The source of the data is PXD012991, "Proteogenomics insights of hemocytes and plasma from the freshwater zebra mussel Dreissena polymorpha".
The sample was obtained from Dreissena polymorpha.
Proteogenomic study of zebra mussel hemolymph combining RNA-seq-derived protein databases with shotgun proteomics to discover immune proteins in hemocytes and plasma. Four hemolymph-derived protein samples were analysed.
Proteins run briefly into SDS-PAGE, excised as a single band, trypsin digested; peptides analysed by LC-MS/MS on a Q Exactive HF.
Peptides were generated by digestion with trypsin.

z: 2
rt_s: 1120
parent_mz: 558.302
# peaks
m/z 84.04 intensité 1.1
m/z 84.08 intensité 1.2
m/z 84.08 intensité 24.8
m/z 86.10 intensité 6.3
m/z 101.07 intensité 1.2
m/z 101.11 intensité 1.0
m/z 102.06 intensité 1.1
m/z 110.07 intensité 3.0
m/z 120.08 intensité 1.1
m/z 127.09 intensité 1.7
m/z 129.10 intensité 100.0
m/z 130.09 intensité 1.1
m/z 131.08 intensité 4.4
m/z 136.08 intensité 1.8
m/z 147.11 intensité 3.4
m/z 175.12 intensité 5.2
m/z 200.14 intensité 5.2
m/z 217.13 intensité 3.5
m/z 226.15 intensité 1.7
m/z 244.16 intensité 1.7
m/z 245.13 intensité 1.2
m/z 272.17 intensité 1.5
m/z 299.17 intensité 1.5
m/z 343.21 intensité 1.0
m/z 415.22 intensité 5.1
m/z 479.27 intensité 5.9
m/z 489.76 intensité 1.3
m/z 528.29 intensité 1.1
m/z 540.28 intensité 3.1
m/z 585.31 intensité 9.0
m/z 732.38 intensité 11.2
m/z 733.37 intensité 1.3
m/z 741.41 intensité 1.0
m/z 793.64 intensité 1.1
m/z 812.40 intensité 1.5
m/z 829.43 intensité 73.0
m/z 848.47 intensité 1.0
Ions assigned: immonium Q-NH3 at 84.04, immonium K-NH3 at 84.08, immonium Q at 101.07, immonium K at 101.11, immonium F at 120.08, a2+ at 131.08, y1+ at 175.12, internal AK at 200.14, internal PF-CO at 217.13, internal KP at 226.15, internal PF at 245.13, y2+ at 272.17, y3+ at 343.21, y8++ at 415.22, y9++ at 479.27, y5+ at 528.29, y6+ at 585.31, y7+ at 732.38, y8-NH3+ at 812.40, y8+ at 829.43
Putative peptide: SAKPFGGQAPR, 0.99
Monoisotopic mass: 1114.5883 Da | Intensity explained: 55% | Cleavages seen: 8 of 10 | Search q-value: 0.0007 | Order taken from the database: S1-A2, G7-Q8